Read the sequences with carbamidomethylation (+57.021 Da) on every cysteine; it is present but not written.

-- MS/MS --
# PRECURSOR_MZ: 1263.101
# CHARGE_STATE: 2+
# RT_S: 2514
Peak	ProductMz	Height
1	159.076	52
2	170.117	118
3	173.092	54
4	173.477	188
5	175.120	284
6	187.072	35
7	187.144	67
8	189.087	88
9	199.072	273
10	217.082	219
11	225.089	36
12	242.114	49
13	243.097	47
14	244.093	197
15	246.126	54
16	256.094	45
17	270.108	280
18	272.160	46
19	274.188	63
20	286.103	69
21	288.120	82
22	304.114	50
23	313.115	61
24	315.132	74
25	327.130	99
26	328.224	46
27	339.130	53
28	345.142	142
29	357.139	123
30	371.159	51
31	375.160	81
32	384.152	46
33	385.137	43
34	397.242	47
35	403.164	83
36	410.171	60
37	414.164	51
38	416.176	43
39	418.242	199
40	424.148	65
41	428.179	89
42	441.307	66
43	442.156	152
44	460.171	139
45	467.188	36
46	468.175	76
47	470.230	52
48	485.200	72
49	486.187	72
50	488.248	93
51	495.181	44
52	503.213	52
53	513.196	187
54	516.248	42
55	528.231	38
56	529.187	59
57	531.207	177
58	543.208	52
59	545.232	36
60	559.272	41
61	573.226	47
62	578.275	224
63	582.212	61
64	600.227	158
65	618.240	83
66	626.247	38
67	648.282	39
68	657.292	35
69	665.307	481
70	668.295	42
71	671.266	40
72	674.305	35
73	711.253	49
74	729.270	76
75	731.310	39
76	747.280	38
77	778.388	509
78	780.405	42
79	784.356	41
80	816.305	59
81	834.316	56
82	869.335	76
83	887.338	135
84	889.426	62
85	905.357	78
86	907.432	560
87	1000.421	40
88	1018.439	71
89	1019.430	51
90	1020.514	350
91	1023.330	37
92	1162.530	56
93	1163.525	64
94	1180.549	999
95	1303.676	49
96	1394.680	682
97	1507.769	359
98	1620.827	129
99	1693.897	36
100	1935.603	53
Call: DTAGDASESALLK(hib)CIELSCGSVR
Assignment confidence: 90%
Runners-up: none in contention
Elemental formula: C102H173N29O41S2
Calculated mass: 2524.1785 Da
Matched intensity: 74%
Bonds covered: 20 of 22
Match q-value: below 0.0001
Protein: Sodium/potassium-transporting ATPase subunit alpha-2 (Atp1a2, Q6PIE5)
Location: 444-466
Annotation: 175.120 is y1, 274.188 is y2, 418.242 is y4, 578.275 is y5, 665.307 is y6, 778.388 is y7, 907.432 is y8, 1020.514 is y9, 1180.549 is y10, 1394.680 is y11, 1507.769 is y12, 217.082 is b2, 288.120 is b3, 345.142 is b4, 460.171 is b5, 531.207 is b6, 618.240 is b7, 747.280 is b8, 834.316 is b9, 905.357 is b10, 1018.439 is b11, 648.282 is y6-NH3, 889.426 is y8-H2O, 1162.530 is y10-H2O, 1163.525 is y10-NH3, 199.072 is b2-H2O, 270.108 is b3-H2O, 327.130 is b4-H2O, 442.156 is b5-H2O, 513.196 is b6-H2O, 600.227 is b7-H2O, 729.270 is b8-H2O, 816.305 is b9-H2O, 887.338 is b10-H2O, 1000.421 is b11-H2O, 189.087 is a2, 503.213 is a6, 159.076 is internal AS, 173.092 is internal TA, 187.072 is internal DA, 244.093 is internal AGD, 272.160 is internal SAL, 286.103 is internal SES-H2O, 304.114 is internal SES, 315.132 is internal AGDA, 328.224 is internal LK(hib), 403.164 is internal CIE, 441.307 is internal LLK(hib), 516.248 is internal CIEL

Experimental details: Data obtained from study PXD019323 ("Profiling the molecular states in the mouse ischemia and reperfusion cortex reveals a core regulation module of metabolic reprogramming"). Derived from Mus musculus. Protease for the digest: trypsin. MS instrument: Q Exactive Plus | fragmentation: HCD.